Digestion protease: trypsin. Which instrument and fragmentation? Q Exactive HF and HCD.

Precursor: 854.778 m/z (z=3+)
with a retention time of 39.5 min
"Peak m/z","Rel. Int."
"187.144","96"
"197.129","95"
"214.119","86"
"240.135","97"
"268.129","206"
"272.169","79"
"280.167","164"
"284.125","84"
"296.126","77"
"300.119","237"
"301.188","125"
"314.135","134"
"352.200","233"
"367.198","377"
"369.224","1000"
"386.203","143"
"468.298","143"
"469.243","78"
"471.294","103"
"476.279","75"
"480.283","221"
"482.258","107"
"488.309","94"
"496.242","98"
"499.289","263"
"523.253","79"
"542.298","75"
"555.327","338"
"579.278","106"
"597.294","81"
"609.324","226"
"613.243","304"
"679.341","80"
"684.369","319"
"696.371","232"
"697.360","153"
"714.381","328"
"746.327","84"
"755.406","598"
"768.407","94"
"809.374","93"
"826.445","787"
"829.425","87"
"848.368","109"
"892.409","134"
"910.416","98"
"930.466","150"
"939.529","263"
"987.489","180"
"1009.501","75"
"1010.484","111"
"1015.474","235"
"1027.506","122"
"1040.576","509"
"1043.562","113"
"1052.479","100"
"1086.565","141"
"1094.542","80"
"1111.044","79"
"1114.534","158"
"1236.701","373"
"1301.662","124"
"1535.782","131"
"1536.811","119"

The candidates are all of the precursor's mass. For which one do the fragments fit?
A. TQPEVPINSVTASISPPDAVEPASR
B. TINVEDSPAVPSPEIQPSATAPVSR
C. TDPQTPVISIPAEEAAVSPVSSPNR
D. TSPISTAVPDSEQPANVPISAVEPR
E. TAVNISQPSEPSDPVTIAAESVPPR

Option E, TAVNISQPSEPSDPVTIAAESVPPR.

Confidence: 0.99
Peak identities: 272.17: y2 +PR; 369.22: y3 +P; 468.30: y4 +V; 555.33: y5 +S; 684.37: y6 +E; 755.41: y7 +A; 826.45: y8 +A; 939.53: y9 +I; 1040.58: y10 +T; 1236.70: y12 +PV; 768.41: y15^2+ +PSD; 386.20: b4; 499.29: b5 +I; 714.38: b7 +SQ; 1027.51: b10 +PSE; 352.20: y3-NH3; 482.26: b5-NH3; 696.37: b7-H2O; 697.36: b7-NH3; 1009.50: b10-H2O; 1010.48: b10-NH3; 471.29: a5; 197.13: internal-PV; 214.12: internal-VN; 296.13: internal-PSE-H2O; 300.12: internal-PSD; 314.14: internal-PSE; 496.24: internal-PSDPV; 613.24: internal-PSEPSD